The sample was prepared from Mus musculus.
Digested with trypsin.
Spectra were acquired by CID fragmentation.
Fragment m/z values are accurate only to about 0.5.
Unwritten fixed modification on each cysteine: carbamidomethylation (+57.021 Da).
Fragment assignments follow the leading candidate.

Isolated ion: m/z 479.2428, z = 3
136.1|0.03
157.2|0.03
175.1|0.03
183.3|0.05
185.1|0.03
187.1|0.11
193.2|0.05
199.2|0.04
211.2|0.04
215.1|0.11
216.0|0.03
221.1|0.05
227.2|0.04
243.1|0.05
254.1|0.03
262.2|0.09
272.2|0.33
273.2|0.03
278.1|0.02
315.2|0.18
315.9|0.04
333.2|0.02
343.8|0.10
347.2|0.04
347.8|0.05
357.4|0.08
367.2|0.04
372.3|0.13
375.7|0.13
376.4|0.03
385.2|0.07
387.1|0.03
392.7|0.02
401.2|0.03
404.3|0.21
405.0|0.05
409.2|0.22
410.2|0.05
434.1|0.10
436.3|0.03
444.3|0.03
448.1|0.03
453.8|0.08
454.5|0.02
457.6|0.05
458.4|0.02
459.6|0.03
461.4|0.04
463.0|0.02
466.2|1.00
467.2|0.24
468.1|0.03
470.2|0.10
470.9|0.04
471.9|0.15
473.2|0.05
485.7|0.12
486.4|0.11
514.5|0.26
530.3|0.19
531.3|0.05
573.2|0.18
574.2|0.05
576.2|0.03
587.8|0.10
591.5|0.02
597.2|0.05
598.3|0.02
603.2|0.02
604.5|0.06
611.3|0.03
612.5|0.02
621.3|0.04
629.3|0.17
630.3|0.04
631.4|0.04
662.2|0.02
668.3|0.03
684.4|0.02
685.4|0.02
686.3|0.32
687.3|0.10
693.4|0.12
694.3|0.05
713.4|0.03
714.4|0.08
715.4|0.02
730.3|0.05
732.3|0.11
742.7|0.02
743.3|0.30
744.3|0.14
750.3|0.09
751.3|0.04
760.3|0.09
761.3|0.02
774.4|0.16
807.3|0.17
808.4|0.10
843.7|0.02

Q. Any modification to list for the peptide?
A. No, there is none to report.

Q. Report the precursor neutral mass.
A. First m/z − 1.00728, then × 3: 1434.707 Da.

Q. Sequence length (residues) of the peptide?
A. Its length is 12 residues.

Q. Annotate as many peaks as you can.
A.
y1 +R	175.1
y2 +S	262.2
y3 +F	409.2
y4 +G	466.2
y5 +Y	629.3
y5++	315.2
y6 +G	686.3
y6++	343.8
y7 +G	743.3
y7++	372.3
y8++ +Y	453.8
b2 +RP	254.1
b3 +L	367.2
b4 +Y	530.3
b5 +Y	693.4
b6 +G	750.3
b6++	375.7
b7 +G	807.3
b7++	404.3
b8++ +Y	485.7
b9++ +G	514.5
b10++ +F	587.8
y5-H2O	611.3
b6-H2O	732.3
immonium Y	136.1
y3 M+1	410.2
y4 M+1	467.2
b4 M+1	531.3
y5 M+1	630.3
y6 M+1	687.3
b5 M+1	694.3
y7 M+1	744.3
b6 M+1	751.3
b7 M+1	808.4

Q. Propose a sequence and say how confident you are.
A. {"RPLYYGGYGFSR": "99%"}

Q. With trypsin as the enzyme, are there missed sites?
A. Zero missed sites.

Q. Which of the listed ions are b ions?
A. b2, b3, b4, b5, b6, b7, b8, b9 and b10.

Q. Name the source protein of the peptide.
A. Keratin-associated protein 19-5 (Krtap19-5, O08632), residues 49 to 60.